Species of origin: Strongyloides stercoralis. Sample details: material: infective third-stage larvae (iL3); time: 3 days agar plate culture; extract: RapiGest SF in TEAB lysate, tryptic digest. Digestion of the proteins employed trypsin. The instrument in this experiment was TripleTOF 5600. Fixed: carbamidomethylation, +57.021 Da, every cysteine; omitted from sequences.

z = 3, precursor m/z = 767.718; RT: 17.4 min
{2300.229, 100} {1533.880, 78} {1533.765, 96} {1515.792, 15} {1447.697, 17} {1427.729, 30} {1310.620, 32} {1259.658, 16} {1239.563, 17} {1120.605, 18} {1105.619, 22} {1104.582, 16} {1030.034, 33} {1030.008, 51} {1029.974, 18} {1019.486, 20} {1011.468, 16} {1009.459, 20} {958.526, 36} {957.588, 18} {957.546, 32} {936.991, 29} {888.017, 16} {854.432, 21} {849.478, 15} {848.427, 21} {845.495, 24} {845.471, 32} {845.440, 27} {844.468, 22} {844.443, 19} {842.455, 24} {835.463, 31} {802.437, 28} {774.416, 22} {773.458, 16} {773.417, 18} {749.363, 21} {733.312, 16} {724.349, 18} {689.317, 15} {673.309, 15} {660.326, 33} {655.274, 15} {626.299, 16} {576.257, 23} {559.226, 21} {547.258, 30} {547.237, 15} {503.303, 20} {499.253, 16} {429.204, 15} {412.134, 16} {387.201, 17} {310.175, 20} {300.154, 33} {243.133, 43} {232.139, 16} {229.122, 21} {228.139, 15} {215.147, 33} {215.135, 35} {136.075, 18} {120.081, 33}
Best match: LEGELQAIHADLDETLNEYK (probable, 90%)
Formula: C100H157N25O37
Theoretical neutral mass: 2300.1172 Da
Intensity explained: 19%
Cleavages seen: 8 of 19
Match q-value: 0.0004
Precursor neutral mass: 2300.132 Da
Fragment annotation: y2 +YK = 310.175, y8 = 1011.468, y10 +DL = 1239.563, y11 +A = 1310.620, y12 +H = 1447.697, y12(2+) = 724.349, y18(2+) = 1030.008, b2 +LE = 243.133, b3 +G = 300.154, b4 +E = 429.204, a2 = 215.135, immonium Y = 136.075